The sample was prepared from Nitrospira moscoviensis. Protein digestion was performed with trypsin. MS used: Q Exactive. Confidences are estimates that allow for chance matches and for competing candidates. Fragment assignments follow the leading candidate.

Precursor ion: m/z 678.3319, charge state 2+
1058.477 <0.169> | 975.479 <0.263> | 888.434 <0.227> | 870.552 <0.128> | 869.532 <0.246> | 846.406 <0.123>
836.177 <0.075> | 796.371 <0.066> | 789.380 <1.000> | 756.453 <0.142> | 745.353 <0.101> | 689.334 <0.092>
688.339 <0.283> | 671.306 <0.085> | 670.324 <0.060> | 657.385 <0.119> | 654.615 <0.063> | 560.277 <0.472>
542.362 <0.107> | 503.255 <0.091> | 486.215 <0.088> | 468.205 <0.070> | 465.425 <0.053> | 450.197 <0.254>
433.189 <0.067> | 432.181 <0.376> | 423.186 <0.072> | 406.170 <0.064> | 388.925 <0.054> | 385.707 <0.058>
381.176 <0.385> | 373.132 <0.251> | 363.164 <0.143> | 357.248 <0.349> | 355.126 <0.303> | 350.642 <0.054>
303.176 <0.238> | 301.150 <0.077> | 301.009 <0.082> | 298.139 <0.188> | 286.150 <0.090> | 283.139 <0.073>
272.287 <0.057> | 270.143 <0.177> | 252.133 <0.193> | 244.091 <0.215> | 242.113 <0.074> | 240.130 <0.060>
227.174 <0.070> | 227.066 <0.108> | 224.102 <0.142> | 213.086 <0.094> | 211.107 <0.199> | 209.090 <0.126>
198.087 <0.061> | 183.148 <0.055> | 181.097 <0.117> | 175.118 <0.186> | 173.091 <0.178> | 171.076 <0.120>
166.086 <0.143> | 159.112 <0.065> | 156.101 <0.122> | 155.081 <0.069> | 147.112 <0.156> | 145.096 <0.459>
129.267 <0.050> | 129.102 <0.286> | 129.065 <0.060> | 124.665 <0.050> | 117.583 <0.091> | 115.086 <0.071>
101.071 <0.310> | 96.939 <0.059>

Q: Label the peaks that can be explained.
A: 175.118 y1, 303.176 y2, 503.255 y4, 560.277 y5, 688.339 y6, 789.380 y7, 888.434 y8, 975.479 y9, 209.090 b2, 381.176 b4, 468.205 b5, 796.371 b8, 286.150 y2-17, 670.324 y6-18, 671.306 y6-17, 363.164 b4-18, 450.197 b5-18, 181.097 a2, 252.133 a3, 270.143 int(PAT), 101.071 Imm-Q

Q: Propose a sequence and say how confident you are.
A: [Gln->pyro-Glu]-QPATSVTQGAEQR
Conf.: very likely
Probable second peptide in the scan: EDQILVDGKPIK [z=2] - 147.112 y1, 357.248 y3, 373.132 b3, 486.215 b4, 542.362 y5, 657.385 y6, 756.453 y7